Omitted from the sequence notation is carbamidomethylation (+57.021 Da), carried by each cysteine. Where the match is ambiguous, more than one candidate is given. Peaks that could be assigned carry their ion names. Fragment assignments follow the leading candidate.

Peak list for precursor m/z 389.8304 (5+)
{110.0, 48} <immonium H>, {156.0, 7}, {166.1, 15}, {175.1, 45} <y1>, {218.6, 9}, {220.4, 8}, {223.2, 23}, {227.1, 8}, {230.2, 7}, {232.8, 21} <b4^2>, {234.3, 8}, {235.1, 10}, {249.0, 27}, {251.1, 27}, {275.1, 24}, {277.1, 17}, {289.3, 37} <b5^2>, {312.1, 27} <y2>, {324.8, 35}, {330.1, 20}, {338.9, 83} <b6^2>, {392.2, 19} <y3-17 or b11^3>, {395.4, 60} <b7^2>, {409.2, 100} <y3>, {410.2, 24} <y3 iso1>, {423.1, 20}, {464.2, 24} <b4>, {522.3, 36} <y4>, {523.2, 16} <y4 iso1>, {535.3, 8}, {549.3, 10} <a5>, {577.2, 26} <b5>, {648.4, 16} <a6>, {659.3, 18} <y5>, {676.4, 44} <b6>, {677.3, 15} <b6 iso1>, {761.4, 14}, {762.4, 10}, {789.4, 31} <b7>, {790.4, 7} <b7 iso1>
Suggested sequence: (ac)-AGHRLVLVLGDLHIPHR
Assignment confidence: almost certain
Mods: acetylation on the N-terminus
Chemical formula: C88H145N29O21
Calculated mass: 1944.1170 Da
Cleavages seen: 9 of 16
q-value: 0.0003
Order not fixed by the main ion series: A1-R4, V8-L12

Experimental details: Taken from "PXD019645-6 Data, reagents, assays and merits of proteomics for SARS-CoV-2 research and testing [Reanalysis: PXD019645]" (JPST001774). Digestion was done with trypsin. The instrument was Orbitrap Fusion Lumos. The fragment scans are low resolution (about ±0.5 m/z).